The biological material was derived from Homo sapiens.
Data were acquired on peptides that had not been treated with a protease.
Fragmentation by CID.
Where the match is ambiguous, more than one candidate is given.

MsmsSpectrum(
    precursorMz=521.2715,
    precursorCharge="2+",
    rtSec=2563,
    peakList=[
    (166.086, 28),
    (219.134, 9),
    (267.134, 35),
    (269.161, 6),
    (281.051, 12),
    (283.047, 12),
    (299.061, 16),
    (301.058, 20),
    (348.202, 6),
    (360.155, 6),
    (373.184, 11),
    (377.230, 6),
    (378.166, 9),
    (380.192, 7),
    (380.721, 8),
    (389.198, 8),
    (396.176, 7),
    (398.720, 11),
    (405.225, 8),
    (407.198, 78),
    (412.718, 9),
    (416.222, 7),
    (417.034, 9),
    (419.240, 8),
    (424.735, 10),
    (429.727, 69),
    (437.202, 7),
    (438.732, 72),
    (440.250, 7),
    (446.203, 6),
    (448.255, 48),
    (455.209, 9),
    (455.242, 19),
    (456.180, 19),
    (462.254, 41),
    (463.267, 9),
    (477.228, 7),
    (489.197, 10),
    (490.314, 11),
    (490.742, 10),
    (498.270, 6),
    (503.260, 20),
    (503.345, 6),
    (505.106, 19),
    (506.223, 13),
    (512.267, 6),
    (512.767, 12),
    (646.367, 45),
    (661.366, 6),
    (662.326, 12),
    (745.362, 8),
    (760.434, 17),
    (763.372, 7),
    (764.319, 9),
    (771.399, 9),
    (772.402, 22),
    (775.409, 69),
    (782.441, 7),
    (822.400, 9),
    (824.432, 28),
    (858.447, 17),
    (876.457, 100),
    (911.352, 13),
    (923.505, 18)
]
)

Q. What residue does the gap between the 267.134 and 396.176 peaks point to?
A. Between the peaks lies a gap of 129.042, matching glutamate (E), for which the residue mass is 129.043.

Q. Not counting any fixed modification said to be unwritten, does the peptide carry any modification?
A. No, none to report.

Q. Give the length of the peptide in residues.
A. A total of 9 residues.

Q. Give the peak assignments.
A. 166.086 is y1, 267.134 is y2, 396.176 is y3, 348.202 is b3, 419.240 is b4, 646.367 is b6, 775.409 is b7, 876.457 is b8, 438.732 is b8++, 378.166 is y3-H2O, 506.223 is y4-H2O, 407.198 is y7-H2O++, 858.447 is b8-H2O, 429.727 is b8-H2O++, 512.267 is precursor-H2O++, 405.225 is int PHAV, 662.326 is int PHAVQE

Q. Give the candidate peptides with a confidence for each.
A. LPHAVQETF
P(correct): 0.99

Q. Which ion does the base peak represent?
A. The peak at m/z 876.457 belongs to b8, i.e. the first 8 residues (LPHAVQET), charge 1+.